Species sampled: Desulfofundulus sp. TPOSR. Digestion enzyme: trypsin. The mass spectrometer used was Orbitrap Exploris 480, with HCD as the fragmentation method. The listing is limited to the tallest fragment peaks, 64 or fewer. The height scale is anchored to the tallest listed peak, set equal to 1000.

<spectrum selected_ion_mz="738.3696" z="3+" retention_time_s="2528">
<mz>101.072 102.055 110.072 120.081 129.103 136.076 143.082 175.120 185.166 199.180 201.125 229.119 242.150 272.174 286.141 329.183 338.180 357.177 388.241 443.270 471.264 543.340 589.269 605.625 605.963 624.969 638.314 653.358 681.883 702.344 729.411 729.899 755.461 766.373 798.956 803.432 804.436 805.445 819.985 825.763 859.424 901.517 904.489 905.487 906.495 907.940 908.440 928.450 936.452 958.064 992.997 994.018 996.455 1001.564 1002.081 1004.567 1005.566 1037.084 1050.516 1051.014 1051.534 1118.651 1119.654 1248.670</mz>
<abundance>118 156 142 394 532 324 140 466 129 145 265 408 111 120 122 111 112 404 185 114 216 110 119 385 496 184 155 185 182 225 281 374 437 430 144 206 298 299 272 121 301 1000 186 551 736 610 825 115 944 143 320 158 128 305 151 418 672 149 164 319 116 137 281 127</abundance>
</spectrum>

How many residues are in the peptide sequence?
It has 18 residues.

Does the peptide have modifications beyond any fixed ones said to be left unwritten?
Modifications to report: none.

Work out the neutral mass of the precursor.
It comes to 2212.087 Da, via (m/z − 1.00728) × 3.

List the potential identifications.
LDLGPWQQVYYAEFDGRR (secure, 99%)

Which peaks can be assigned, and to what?
imm(Q) (101.072), imm(E) (102.055), imm(F) (120.081), imm(Y) (136.076), y1 (175.120), a2 (201.125), b2 (229.119), int DLG (286.141), y3 (388.241), y10²⁺ (638.314), y11²⁺ (702.344), y12²⁺ (766.373), y13²⁺ (859.424), y14²⁺ (907.940), y14²⁺ iso1 (908.440), y15²⁺ (936.452), y16²⁺ (992.997), y8-NH3 (996.455), y17²⁺ (1050.516), y17²⁺ iso1 (1051.014)

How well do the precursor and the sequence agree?
m/z (calc) = 738.3640; error = +7.6 ppm.